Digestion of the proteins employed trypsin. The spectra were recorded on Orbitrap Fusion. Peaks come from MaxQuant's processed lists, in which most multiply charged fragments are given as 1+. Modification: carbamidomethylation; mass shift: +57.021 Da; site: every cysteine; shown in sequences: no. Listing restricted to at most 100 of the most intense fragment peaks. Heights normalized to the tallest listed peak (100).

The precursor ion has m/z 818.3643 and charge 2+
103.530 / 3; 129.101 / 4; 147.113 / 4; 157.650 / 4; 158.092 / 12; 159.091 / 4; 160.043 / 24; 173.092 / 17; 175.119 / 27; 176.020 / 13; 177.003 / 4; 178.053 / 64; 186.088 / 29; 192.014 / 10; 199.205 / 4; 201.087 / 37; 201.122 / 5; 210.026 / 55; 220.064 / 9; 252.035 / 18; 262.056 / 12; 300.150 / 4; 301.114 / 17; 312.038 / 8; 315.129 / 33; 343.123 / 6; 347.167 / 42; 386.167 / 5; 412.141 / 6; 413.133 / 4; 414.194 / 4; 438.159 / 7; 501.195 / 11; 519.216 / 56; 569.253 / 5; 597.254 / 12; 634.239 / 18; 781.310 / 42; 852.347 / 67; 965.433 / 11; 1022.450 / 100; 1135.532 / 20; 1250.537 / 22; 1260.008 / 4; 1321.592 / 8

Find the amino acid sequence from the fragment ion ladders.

The neutral mass calculated from the precursor m/z 818.3643 and charge 2+ is 1634.714 Da.

From the C-terminus, the y series, with water plus one proton (19.018) as its origin:
y1 175.119: +156.101 = R
y3 347.167: +172.048 = maybe D + G; order not shown
y5 519.216: +172.049 = maybe D + G; order not shown
y6 634.239: +115.023 = D
y7 781.310: +147.071 = F
y8 852.347: +71.037 = A
y9 965.433: +113.086 = L/I
y10 1022.450: +57.017 = G
y11 1135.532: +113.082 = L/I
y 1321.592: +186.060 = maybe W, or A + D, or E + G; order not shown
Remaining mass between the last y ion and MH+: 314.13 = maybe Q + W; order not shown

The b-ion series, read from the N-terminus, with a start of 1.007 (one proton):
b2 201.087: +200.080 = maybe A + E; order not shown
b3 315.129: +114.042 = N
b4 386.167: +71.038 = A
b5 501.195: +115.028 = D

Together the steps give {200.080}NADLGLAFD{172.049}{172.048}R, with each open stretch written as its mass. L = Leu or Ile.

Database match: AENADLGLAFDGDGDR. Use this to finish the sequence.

- AE: calculated 200.080, observed 200.080
- GD: calculated 172.048, observed 172.049
- GD: calculated 172.048, observed 172.048
The peptide's calculated mass is 1634.717 Da.

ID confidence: 99%
Peak identities: 175.119 y1 +R, 347.167 y3 +GD, 519.216 y5 +GD, 634.239 y6 +D, 781.310 y7 +F, 852.347 y8 +A, 965.433 y9 +L, 1022.450 y10 +G, 1135.532 y11 +L, 1321.592 y13 +AD, 201.087 b2 +AE, 315.129 b3 +N, 386.167 b4 +A, 501.195 b5 +D, 158.092 y1-NH3, 597.254 b6-NH3, 173.092 a2, 186.088 int. NA, 301.114 int. NAD